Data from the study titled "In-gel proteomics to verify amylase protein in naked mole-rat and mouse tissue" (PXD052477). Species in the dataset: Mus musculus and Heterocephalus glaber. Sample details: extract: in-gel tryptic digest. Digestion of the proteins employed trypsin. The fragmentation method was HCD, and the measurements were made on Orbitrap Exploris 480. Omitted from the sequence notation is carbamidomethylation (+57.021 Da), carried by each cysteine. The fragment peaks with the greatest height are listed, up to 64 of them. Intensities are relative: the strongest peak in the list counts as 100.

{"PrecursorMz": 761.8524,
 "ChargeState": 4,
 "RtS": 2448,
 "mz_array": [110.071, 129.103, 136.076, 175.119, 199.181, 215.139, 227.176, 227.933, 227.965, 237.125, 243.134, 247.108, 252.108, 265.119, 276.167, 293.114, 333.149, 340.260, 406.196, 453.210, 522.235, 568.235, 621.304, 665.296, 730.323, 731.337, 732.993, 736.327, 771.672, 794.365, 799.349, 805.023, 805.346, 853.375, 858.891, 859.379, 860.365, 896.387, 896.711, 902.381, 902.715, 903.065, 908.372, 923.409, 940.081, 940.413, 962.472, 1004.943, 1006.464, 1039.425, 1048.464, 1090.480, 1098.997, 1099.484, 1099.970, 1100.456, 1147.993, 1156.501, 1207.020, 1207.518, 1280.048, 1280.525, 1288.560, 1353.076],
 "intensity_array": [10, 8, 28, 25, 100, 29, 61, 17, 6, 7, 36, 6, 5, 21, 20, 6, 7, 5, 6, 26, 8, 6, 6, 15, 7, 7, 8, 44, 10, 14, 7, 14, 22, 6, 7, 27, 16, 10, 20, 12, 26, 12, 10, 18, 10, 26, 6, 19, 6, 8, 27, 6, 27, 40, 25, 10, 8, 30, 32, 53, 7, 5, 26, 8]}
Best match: LLLEYTDTSYEEKRYTMGDAPDYDR
Confidence: 0.99
Mods: none; Chemical formula: C133H198N32O48S; Calculated monoisotopic mass: 3043.3757 Da; Precursor error: +1.6 ppm; Backbone bonds with an ion: 19 of 24; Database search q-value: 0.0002; Observed mass: 3043.380 Da; Order not shown by the fragments: R14-T16, G18-D19, Y23-D24
Explained peaks: 175.119 is y1; 453.210 is y3; 568.235 is y4; 665.296 is y5; 333.149 is y5(2+); 736.327 is y6; 908.372 is y8; 1039.425 is y9; 730.323 is y12(2+); 794.365 is y13(2+); 858.891 is y14(2+); 923.409 is y15(2+); 1004.943 is y16(2+); 1048.464 is y17(2+); 1098.997 is y18(2+); 732.993 is y18(3+); 1156.501 is y19(2+); 1207.020 is y20(2+); 805.023 is y20(3+); 1288.560 is y21(2+); 859.379 is y21(3+); 1353.076 is y22(2+); 902.381 is y22(3+); 940.081 is y23(3+); 227.176 is b2; 340.260 is b3; 1090.480 is y18-17(2+); 1147.993 is y19-17(2+); 1280.048 is y21-17(2+); 199.181 is a2; 215.139 is internal LE-28; 237.125 is internal YT-28; 243.134 is internal LE; 247.108 is internal YT-18; 265.119 is internal YT; 293.114 is internal EY; 406.196 is internal LEY; 136.076 is Y immonium; 902.715 is y22(3+) iso1; 940.413 is y23(3+) iso1; 1207.518 is y20(2+) iso1